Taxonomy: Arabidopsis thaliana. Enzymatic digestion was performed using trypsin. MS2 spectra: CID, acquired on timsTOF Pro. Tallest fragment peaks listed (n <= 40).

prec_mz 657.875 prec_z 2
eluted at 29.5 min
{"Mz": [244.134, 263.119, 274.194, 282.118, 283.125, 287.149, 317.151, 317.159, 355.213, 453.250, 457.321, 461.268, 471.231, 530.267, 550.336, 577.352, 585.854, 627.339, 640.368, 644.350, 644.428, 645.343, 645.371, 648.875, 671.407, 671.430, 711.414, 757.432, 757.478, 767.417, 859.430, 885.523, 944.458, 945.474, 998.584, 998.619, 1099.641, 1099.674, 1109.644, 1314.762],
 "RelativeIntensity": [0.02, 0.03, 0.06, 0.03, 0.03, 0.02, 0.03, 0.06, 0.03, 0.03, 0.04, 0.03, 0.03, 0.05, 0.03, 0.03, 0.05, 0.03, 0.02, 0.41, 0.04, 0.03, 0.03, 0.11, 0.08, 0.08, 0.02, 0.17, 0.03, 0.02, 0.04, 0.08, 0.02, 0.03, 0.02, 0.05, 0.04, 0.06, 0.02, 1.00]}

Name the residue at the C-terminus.
The residue is arginine (R).

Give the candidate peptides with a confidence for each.
[Carbamidomethyl]-SATLKLPSGEVR
Estimated confidence: 85%
Runners-up: something unlisted, 15%

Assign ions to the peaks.
m/z 274.19: y2
m/z 317.15: b3
m/z 530.27: y5-NH3
m/z 550.34: y10++
m/z 585.85: y11++
m/z 644.35: y6
m/z 648.88: prec-H2O++
m/z 671.41: b6
m/z 757.43: y7
m/z 885.52: y8
m/z 998.58: y9
m/z 1099.64: y10